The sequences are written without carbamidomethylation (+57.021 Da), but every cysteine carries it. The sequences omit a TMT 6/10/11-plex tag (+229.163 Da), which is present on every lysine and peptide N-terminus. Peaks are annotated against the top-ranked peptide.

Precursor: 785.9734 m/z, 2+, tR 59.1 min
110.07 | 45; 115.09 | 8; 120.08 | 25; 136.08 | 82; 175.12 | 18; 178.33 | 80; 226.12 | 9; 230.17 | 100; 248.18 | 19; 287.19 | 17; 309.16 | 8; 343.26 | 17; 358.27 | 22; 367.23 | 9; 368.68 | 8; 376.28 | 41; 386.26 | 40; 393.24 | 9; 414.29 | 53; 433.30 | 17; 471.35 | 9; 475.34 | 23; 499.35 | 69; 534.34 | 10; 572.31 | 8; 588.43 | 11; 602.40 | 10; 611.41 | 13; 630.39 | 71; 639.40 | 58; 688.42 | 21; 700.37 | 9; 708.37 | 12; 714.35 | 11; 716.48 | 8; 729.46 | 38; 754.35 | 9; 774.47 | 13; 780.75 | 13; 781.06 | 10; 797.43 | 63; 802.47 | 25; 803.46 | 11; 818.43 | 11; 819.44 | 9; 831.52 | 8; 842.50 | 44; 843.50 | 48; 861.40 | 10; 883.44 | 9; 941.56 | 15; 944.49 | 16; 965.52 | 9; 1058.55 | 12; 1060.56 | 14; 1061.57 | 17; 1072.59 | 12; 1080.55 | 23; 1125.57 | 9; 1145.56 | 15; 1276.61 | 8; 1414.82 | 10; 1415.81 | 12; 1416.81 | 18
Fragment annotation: 376.28 y1 +K, 433.30 y2 +G, 534.34 y3 +T, 688.42 y5 +PG, 393.24 y6++ +P, 842.50 y7 +G, 941.56 y8 +V, 1072.59 y9 +M, 287.19 b1 +G, 386.26 b2 +V, 499.35 b3 +L, 630.39 b4 +M, 729.46 b5 +V, 358.27 a2, 471.35 a3, 309.16 internal GPPG, 230.17 cleaved tag
Assignment: GVLMVGPPGTGK, probability 99%
Mods: only the fixed ones
Cleavages seen: 10 of 11
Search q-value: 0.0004
Observed mass: 1569.932 Da
Order not shown by the fragments: P8-G9

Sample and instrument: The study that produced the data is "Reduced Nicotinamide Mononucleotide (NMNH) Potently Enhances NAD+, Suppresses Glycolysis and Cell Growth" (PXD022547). Organism of origin: Homo sapiens. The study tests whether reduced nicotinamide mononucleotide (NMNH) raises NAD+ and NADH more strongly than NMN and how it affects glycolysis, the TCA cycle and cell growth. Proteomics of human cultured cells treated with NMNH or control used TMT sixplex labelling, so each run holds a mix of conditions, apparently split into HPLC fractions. Sample conditions: material: cultured cells. Digestion was done with trypsin. Spectra from Orbitrap Fusion Lumos, fragmentation method HCD.